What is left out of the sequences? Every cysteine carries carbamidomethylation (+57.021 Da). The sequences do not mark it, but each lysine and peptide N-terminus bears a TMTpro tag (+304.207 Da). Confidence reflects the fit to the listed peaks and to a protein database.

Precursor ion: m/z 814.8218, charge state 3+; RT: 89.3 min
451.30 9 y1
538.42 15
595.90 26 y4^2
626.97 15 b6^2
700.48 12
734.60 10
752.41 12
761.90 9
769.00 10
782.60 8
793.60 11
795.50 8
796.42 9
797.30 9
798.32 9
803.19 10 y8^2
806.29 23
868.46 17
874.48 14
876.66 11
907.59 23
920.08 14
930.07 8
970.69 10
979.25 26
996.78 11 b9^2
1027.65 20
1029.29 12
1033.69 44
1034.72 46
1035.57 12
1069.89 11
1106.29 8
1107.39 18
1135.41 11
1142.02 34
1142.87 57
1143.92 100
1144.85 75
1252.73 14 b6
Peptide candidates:
* TKEVADCFKK, probability 90%
Mods: only the fixed ones
Formula: C85[13C]28H188N18[15N]8O29S
Bond coverage: 3 of 9
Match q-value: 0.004
Protein: E3 SUMO-protein ligase RanBP2 (RANBP2, P49792)
Position in protein: 3026-3035
Observed mass: 2441.444 Da

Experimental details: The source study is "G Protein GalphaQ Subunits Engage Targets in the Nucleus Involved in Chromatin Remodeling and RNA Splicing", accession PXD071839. Sample organism: Homo sapiens. Experimental condition: strain: HEK293A; material: cells; extract: streptavidin pulldown of biotinylated proteins; multiplexed conditions: Galphaq(Q209L)-TurboID, Galphaq(wild type)-TurboID, TurboID-CaaX control. The digest was prepared with trypsin. Instrument and fragmentation method: Orbitrap Fusion, CID. Fragment tolerance: 0.5 m/z.